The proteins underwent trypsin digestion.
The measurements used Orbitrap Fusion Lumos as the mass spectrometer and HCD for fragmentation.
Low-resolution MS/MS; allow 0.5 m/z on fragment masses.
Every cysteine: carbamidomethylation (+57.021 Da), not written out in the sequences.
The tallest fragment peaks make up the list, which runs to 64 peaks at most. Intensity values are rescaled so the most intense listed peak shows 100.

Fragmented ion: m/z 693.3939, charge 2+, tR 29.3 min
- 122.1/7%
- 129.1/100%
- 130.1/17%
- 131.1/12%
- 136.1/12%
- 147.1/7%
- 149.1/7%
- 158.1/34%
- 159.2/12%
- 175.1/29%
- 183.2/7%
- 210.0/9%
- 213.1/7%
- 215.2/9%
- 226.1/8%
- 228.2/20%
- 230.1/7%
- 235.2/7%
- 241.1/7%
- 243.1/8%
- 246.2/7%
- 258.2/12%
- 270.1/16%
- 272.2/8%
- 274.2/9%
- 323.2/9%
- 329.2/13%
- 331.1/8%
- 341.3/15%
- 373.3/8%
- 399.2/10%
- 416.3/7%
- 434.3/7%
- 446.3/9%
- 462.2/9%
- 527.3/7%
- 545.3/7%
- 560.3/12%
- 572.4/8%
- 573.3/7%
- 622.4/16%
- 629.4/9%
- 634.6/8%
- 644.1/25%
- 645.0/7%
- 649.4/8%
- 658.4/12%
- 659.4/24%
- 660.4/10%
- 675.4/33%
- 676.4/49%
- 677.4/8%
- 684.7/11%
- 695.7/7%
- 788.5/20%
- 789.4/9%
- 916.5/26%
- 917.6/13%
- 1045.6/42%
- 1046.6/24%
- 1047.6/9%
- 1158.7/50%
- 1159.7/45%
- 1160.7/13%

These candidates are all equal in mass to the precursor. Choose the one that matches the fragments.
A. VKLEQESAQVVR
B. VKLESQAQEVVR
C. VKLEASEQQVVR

The answer is VKLEQESAQVVR, option A. Matching the b and y ions to the spectrum gives 12 for A, 9 for B and 10 for C.

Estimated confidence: almost certain, 99%
Annotated peaks: 158.1 is y1-NH3, 175.1 is y1, 228.2 is b2, 274.2 is y2, 323.2 is b3-H2O, 341.3 is b3, 373.3 is y3, 572.4 is y5, 644.1 is y11++, 659.4 is y6, 660.4 is y6 isotope, 684.7 is prec-H2O++, 788.5 is y7, 789.4 is y7 isotope, 916.5 is y8, 917.6 is y8 isotope, 1045.6 is y9, 1046.6 is y9 isotope, 1158.7 is y10, 1159.7 is y10 isotope